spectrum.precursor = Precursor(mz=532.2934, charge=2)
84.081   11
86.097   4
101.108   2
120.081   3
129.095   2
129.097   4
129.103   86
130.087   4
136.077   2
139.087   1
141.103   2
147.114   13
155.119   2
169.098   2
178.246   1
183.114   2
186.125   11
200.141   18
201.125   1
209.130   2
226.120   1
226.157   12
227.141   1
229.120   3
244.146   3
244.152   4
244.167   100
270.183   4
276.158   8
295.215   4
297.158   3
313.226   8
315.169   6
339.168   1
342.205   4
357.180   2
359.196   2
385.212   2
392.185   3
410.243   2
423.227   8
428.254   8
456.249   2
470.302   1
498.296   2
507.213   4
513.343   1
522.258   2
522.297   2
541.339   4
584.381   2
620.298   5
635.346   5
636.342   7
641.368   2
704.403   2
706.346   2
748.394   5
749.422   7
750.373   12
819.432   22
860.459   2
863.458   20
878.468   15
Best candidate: no reliable match

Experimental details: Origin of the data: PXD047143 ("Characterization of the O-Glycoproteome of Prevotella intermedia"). Source species: Prevotella intermedia ATCC 25611 = DSM 20706. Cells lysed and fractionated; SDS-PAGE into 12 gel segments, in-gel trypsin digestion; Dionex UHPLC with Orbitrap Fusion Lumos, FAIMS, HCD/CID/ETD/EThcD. Experimental condition: strain: ATCC 25611. Cleaved with trypsin. Instrument of acquisition: Orbitrap Fusion Lumos.